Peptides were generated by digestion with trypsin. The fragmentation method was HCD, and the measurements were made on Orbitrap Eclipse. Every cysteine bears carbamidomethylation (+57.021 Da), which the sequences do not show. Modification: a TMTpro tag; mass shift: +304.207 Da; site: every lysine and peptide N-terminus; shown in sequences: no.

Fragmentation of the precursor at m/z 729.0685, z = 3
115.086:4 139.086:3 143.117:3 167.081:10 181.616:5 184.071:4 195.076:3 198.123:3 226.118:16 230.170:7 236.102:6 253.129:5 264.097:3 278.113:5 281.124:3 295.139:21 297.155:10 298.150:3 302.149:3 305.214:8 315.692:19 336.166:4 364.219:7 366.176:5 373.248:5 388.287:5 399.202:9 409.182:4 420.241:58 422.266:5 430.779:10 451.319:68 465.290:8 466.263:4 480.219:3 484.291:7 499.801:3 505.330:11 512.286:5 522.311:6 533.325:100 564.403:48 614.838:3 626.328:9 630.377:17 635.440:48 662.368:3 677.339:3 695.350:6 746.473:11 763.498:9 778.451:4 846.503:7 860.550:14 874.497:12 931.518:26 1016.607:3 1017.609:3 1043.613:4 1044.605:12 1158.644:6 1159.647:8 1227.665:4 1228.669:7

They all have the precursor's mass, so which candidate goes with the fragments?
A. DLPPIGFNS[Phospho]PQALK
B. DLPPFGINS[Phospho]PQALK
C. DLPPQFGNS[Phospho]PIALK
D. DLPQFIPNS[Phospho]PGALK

Option B, DLPPFGINS[Phospho]PQALK.

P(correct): 99%
Identified fragments: PQ-CO internal (198.123); PQ internal (226.118); PQA internal (297.155); PFG internal (302.149); intact tag (305.214); PPFG internal (399.202); b1 (420.241); y5-NH3++ (422.266); y5++ (430.779); y1 (451.319); y6-H3PO4++ (465.290); a2 (505.330); PPFGI internal (512.286); y7-H3PO4++ (522.311); b2 (533.325); y2 (564.403); PPFGIN internal (626.328); b3 (630.377); y3 (635.440); y4-NH3 (746.473); y4 (763.498); a5 (846.503); y5 (860.550); b5 (874.497); b6 (931.518); a7 (1016.607); a7 iso1 (1017.609); y7-H3PO4 (1043.613); b7 (1044.605); b8 (1158.644); b8 iso1 (1159.647); b9-H3PO4 (1227.665)